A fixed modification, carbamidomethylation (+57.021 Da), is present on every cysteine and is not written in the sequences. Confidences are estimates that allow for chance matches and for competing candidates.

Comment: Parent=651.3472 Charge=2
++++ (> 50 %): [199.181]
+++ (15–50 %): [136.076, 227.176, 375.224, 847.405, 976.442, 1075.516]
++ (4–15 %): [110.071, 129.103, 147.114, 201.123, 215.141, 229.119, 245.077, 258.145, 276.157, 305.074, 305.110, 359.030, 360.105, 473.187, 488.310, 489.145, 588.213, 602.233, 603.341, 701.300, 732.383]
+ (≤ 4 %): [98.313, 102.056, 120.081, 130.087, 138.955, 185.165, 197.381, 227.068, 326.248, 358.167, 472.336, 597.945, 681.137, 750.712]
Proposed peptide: LIVEDEDIVEK
Estimated confidence: 99%
Theoretical neutral mass: 1300.6762 Da; Error: +2.8 ppm; Bond coverage: 9 of 10; Neutral mass: 1300.680 Da; Residues whose order the peaks leave open: none
Assignments: 147.114 y1, 276.157 y2, 375.224 y3, 488.310 y4, 603.341 y5, 732.383 y6, 847.405 y7, 976.442 y8, 1075.516 y9, 227.176 b2, 326.248 b3, 129.103 y1-H2O, 130.087 y1-NH3, 258.145 y2-H2O, 199.181 a2, 201.123 VE-CO internal, 227.068 ED-H2O internal, 229.119 VE internal, 245.077 ED internal, 360.105 DED internal, 473.187 VEDE internal, 102.056 E immonium

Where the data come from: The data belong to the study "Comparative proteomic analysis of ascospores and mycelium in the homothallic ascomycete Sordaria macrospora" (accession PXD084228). This sample is of Sordaria macrospora origin. Sample details: genotype: wild type; medium: SWG medium. Digestion of the proteins employed trypsin. Instrument: Q Exactive HF (fragmentation by HCD).